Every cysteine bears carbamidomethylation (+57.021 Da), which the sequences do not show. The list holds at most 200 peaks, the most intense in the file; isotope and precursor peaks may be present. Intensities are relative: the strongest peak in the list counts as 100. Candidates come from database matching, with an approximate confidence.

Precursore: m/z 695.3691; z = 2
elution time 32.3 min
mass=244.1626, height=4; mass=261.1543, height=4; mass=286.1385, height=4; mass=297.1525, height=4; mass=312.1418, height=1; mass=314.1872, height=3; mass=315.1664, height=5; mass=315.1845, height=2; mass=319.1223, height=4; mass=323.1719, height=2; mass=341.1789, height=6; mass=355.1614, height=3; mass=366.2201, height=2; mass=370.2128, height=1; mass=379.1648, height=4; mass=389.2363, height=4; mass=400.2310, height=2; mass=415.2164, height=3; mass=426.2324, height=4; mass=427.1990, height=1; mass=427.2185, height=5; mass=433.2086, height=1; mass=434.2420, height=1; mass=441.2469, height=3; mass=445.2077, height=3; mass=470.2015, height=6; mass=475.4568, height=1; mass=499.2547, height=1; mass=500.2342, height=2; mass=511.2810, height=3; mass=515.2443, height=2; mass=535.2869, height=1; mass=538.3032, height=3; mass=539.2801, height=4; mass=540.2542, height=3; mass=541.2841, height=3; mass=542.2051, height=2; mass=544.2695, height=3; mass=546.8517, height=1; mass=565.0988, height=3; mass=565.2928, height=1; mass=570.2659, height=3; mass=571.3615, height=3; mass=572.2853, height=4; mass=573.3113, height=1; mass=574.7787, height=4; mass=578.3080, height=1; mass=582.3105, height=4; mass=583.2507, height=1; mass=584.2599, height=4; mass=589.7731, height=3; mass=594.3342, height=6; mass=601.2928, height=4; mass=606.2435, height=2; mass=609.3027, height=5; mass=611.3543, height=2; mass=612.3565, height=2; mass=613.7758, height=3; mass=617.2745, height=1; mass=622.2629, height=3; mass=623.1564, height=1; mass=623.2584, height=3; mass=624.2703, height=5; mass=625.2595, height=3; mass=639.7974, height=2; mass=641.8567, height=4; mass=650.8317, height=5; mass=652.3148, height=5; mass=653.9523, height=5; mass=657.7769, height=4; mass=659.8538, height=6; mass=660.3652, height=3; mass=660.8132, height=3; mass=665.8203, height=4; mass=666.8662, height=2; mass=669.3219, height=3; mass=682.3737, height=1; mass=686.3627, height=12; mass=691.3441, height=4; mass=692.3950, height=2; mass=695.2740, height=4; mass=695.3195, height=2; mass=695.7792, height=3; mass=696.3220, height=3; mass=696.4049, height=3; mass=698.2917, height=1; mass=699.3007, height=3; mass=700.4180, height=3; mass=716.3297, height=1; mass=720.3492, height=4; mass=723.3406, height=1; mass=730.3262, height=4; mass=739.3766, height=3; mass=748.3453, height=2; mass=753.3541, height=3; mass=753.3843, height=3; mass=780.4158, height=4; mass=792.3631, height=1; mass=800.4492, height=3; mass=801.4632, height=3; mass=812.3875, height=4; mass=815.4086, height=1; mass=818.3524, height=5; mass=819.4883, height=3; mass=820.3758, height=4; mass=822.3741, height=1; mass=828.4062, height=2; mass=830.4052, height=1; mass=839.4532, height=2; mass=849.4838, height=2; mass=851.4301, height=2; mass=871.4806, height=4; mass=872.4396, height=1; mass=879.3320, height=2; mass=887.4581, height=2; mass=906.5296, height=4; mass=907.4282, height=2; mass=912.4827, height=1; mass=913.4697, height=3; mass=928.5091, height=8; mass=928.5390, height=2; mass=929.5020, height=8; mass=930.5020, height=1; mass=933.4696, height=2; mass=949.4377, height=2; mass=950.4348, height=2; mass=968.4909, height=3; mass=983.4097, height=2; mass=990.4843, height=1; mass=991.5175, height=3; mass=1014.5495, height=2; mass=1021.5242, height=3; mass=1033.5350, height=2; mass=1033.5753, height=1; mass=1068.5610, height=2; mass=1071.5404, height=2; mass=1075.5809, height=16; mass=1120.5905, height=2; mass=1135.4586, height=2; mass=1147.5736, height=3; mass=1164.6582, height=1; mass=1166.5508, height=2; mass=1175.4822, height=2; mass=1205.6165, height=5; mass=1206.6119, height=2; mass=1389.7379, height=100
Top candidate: GKEFGATELVNPK [99%]
Modified residues: none | Elemental formula: C62H100N16O20 | Error: -4.6 ppm | Intensity explained: 35% | Bonds covered: 9 of 12 | Order not shown by the fragments: K2-E3, V10-N11, P12-K13
Peak labels:
244.1626 → y_2
297.1525 → b_3-H2O
315.1664 → b_3
341.1789 → y_3-NH3
445.2077 → b_4-NH3
538.3032 → y_10++
572.2853 → b_6-H2O
666.8662 → y_12++
682.3737 → y_6-NH3
686.3627 → prec-H2O++
691.3441 → b_7
800.4492 → y_7
820.3758 → b_8
871.4806 → y_8
928.5091 → y_9
933.4696 → b_9
1075.5809 → y_10
1389.7379 → prec

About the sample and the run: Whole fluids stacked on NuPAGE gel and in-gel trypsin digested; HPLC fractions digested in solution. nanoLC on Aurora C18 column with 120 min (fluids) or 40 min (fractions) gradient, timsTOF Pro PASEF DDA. The digest was prepared with trypsin. Run on timsTOF Pro.